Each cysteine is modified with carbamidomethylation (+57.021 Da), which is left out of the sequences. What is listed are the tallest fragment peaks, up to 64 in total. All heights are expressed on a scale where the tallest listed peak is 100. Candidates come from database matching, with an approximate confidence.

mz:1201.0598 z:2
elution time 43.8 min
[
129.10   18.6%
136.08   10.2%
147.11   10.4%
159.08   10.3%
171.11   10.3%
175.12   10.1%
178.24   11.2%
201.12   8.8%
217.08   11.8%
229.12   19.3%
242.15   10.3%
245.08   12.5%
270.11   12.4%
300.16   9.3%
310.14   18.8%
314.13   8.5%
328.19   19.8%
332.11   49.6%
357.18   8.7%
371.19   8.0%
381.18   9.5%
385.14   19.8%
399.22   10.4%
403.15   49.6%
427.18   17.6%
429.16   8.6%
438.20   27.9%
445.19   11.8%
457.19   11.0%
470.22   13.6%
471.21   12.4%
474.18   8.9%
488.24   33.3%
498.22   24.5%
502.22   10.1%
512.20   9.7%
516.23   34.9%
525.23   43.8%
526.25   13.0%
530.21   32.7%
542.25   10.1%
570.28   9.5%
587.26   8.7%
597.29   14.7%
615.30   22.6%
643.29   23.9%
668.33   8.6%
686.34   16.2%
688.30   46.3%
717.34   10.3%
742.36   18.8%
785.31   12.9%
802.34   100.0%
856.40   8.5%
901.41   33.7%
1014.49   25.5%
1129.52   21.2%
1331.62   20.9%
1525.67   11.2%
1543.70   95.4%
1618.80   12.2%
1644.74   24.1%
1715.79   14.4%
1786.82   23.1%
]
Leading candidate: ASEDLVAATPDTTDLVNYSGAM(diox)K
Confidence in the match: highly likely, 90%
Modifications: dioxidation on M22
Monoisotopic mass: 2400.1003 Da
Matched intensity: 82%
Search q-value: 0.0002
Order taken from the database: A1-S2, E3-D4, P10-D11
Labelled peaks: 129.10 is y1-H2O+, 136.08 is Y immonium, 147.11 is y1+, 159.08 is b2+, 171.11 is VA internal, 201.12 is DL-CO internal, 217.08 is SE internal, 229.12 is DL internal, 242.15 is VAA internal, 245.08 is ED internal, 270.11 is b3-H2O+, 310.14 is y2+, 314.13 is TPD internal, 328.19 is DLV internal, 332.11 is SED internal, 381.18 is y3+, 385.14 is b4-H2O+, 399.22 is DLVA internal, 403.15 is b4+, 438.20 is y4+, 445.19 is SEDL internal, 488.24 is a5+, 498.22 is b5-H2O+, 516.23 is b5+, 525.23 is y5+, 530.21 is PDTTD internal, 597.29 is b6-H2O+, 615.30 is b6+, 643.29 is PDTTDL internal, 668.33 is b7-H2O+, 686.34 is b7+, 688.30 is y6+, 785.31 is y7-NH3+, 802.34 is y7+, 901.41 is y8+, 1014.49 is y9+, 1129.52 is y10+, 1331.62 is y12+, 1525.67 is y14-H2O+, 1543.70 is y14+, 1644.74 is y15+, 1715.79 is y16+, 1786.82 is y17+

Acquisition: Sample: Prevotella intermedia ATCC 25611 = DSM 20706. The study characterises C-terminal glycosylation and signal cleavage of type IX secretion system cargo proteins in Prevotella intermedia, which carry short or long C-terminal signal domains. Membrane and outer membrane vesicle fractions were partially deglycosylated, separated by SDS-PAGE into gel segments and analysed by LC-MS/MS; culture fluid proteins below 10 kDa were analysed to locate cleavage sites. Sample details: strain: ATCC 25611; medium: brain-heart infusion and tryptic soy broth with hemin, vitamin K and cysteine; time: 24 h growth. Digestion: trypsin. Mass spectrometer: Orbitrap Fusion Lumos.